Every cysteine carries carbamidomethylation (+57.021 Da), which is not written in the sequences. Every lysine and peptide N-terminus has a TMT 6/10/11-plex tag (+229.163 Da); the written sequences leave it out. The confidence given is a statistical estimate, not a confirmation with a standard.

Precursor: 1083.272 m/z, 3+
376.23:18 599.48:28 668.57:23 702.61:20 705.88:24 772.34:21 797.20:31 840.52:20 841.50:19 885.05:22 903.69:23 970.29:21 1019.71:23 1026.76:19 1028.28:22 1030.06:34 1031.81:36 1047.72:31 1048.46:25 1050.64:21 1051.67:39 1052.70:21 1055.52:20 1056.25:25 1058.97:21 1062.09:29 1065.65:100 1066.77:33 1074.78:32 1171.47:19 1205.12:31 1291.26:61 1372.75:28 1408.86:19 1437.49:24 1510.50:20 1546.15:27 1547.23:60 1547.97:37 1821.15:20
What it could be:
  KYGISLCQAILDETKGDYEK (0.98)
Chemical formula: C134[13C]16H243N29[15N]4O43S
Calculated mass: 3246.7981 Da
Bond coverage: 10 of 19
Protein match: Annexin A1 (Anxa1, P10107)
Assigned peaks: 376.23 y1, 599.48 y6²⁺, 668.57 y3, 772.34 y9²⁺, 797.20 b10²⁺, 840.52 y5, 885.05 y11²⁺, 903.69 b4-NH3, 1055.52 y14-H2O²⁺, 1205.12 b15²⁺, 1372.75 b18²⁺, 1408.86 b8, 1821.15 b12

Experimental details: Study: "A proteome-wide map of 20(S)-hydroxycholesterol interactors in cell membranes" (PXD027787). Organism of origin: Mus musculus. Conditions of this sample: strain: NIH3T3; material: cell lysate; extract: biotinylated 20(S)-hydroxycholesterol probe pulldown; method: TMT10plex labelling, real-time search. Proteins were cut into peptides with trypsin. Peptides were fragmented with CID. MS2 resolution: low (0.5 m/z tolerance).